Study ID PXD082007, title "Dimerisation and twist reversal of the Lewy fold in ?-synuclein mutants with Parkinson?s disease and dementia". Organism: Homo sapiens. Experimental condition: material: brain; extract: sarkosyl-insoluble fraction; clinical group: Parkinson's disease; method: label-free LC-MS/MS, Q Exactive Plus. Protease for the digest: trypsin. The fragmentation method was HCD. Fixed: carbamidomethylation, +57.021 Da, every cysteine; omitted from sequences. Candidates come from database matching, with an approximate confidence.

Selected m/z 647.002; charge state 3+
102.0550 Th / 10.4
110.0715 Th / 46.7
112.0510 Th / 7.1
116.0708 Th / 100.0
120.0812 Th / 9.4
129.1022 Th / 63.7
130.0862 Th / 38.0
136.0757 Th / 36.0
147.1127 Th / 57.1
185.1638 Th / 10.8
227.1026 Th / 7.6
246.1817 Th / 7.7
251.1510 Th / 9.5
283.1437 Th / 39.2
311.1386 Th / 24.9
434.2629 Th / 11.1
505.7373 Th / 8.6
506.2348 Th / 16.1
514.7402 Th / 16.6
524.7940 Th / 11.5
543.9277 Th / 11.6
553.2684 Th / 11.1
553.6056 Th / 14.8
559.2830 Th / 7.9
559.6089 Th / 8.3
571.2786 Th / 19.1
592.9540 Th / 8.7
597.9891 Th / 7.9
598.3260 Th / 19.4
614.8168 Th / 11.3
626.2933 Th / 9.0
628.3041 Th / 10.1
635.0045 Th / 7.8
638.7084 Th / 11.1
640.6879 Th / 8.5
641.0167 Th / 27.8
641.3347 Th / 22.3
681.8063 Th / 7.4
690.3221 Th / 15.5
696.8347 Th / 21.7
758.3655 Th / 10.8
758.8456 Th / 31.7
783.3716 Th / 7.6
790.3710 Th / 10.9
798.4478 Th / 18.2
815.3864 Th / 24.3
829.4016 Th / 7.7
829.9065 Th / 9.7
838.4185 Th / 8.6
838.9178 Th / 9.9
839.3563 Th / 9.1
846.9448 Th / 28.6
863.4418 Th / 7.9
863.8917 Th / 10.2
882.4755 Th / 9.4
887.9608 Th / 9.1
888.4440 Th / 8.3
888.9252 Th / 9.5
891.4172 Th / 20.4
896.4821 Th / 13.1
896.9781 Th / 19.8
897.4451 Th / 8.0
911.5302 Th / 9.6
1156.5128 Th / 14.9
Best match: RDQTTSTTHINHISTVK [0.99]
Mods: none | Formula: C80H135N27O29 | Monoisotopic mass: 1937.9919 Da | Protein match: Protein FAM171B (FAM171B, Q6P995) | Residues: 400-416 | Protein's organism: Homo sapiens | Observed mass: 1937.984 Da
Fragment ions:
102.0550 Th / 10.4 (n/a)
110.0715 Th / 46.7 (immonium H)
112.0510 Th / 7.1 (n/a)
116.0708 Th / 100.0 (n/a)
120.0812 Th / 9.4 (n/a)
129.1022 Th / 63.7 (y1-H2O)
130.0862 Th / 38.0 (y1-NH3)
136.0757 Th / 36.0 (n/a)
147.1127 Th / 57.1 (y1)
185.1638 Th / 10.8 (n/a)
227.1026 Th / 7.6 (n/a)
246.1817 Th / 7.7 (y2)
251.1510 Th / 9.5 (n/a)
283.1437 Th / 39.2 (n/a)
311.1386 Th / 24.9 (n/a)
434.2629 Th / 11.1 (y4)
505.7373 Th / 8.6 (b9-H2O++)
506.2348 Th / 16.1 (n/a)
514.7402 Th / 16.6 (b9++)
524.7940 Th / 11.5 (y9++)
543.9277 Th / 11.6 (n/a)
553.2684 Th / 11.1 (n/a)
553.6056 Th / 14.8 (n/a)
559.2830 Th / 7.9 (n/a)
559.6089 Th / 8.3 (n/a)
571.2786 Th / 19.1 (b10++)
592.9540 Th / 8.7 (n/a)
597.9891 Th / 7.9 (n/a)
598.3260 Th / 19.4 (n/a)
614.8168 Th / 11.3 (n/a)
626.2933 Th / 9.0 (n/a)
628.3041 Th / 10.1 (b11++)
635.0045 Th / 7.8 (n/a)
638.7084 Th / 11.1 (n/a)
640.6879 Th / 8.5 (n/a)
641.0167 Th / 27.8 (n/a)
641.3347 Th / 22.3 (precursor-NH3+++)
681.8063 Th / 7.4 (n/a)
690.3221 Th / 15.5 (n/a)
696.8347 Th / 21.7 (b12++)
758.3655 Th / 10.8 (n/a)
758.8456 Th / 31.7 (n/a)
783.3716 Th / 7.6 (n/a)
790.3710 Th / 10.9 (b7)
798.4478 Th / 18.2 (y7)
815.3864 Th / 24.3 (n/a)
829.4016 Th / 7.7 (n/a)
829.9065 Th / 9.7 (n/a)
838.4185 Th / 8.6 (b15-H2O++)
838.9178 Th / 9.9 (b15-H2O++ M+1)
839.3563 Th / 9.1 (n/a)
846.9448 Th / 28.6 (n/a)
863.4418 Th / 7.9 (n/a)
863.8917 Th / 10.2 (n/a)
882.4755 Th / 9.4 (n/a)
887.9608 Th / 9.1 (n/a)
888.4440 Th / 8.3 (b16-NH3++)
888.9252 Th / 9.5 (n/a)
891.4172 Th / 20.4 (b8)
896.4821 Th / 13.1 (n/a)
896.9781 Th / 19.8 (n/a)
897.4451 Th / 8.0 (n/a)
911.5302 Th / 9.6 (y8)
1156.5128 Th / 14.9 (n/a)